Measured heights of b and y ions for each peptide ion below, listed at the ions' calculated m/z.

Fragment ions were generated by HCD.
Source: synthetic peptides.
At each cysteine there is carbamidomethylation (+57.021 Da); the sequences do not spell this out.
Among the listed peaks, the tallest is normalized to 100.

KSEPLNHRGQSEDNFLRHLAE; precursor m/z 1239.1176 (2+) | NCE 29
469.241 10 y4
625.342 6 y5
669.357 3 b6
806.416 4 b7
885.494 4 y7
904.943 13 y15^2+
962.517 14 b8
999.537 100 y8
1005.001 27 b17^2+
1067.033 90 y18^2+
1073.531 3 b18^2+
1114.564 14 y9
1130.073 4 b19^2+
1131.554 7 y19^2+
1165.591 23 b20^2+
1175.070 35 y20^2+
1363.671 4 b12
1478.698 18 b13

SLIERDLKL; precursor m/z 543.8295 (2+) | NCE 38
132.102 8 y1
201.123 37 b2
260.197 27 y2
300.179 2 b5^2+
314.207 4 b3
373.281 7 y3
387.229 3 y6^2+
443.250 1 b4
443.771 4 y7^2+
488.308 1 y4
500.314 1 y8^2+
599.351 16 b5
644.409 13 y5
714.378 100 b6
773.452 51 y6
827.462 19 b7
886.536 74 y7
955.557 12 b8
999.620 2 y8

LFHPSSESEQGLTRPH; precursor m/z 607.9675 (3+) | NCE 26
156.077 11 y1
253.130 14 y2
255.643 2 y4^2+
261.160 3 b2
312.185 4 y5^2+
340.696 11 y6^2+
398.219 64 b3
399.693 3 b7^2+
404.725 14 y7^2+
409.231 8 y3
443.209 6 b8^2+
469.246 3 y8^2+
507.730 9 b9^2+
510.278 43 y4
512.762 5 y9^2+
571.759 9 b10^2+
582.303 1 b5
600.270 11 b11^2+
620.799 3 y11^2+
623.362 17 y5
656.812 2 b12^2+
664.315 5 y12^2+
669.336 2 b6
680.384 74 y6
707.336 2 b13^2+
712.842 100 y13^2+
781.371 17 y14^2+
785.386 9 b14^2+
798.378 13 b7
808.442 18 y7
833.913 3 b15^2+
854.906 1 y15^2+
885.410 12 b8
937.485 2 y8
1014.453 18 b9
1024.517 1 y9
1142.511 3 b10
1153.560 1 y10
1199.533 8 b11
1240.592 1 y11
1327.624 1 y12

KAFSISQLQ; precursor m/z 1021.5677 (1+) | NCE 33
147.076 26 y1
200.139 14 b2
260.160 27 y2
347.208 31 b3
388.219 5 y3
434.240 42 b4
475.251 12 y4
547.324 100 b5
588.335 9 y5
634.356 35 b6
675.367 20 y6
762.414 71 b7
822.436 7 y7
875.499 90 b8

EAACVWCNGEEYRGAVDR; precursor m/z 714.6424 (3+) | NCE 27
175.119 4 y1
201.087 4 b2
432.155 3 b4
531.223 2 b5
576.276 5 y10^2+
633.297 10 y11^2+
713.312 35 y12^2+
806.352 100 y13^2+
855.886 35 y14^2+
935.902 16 y15^2+
971.420 13 y16^2+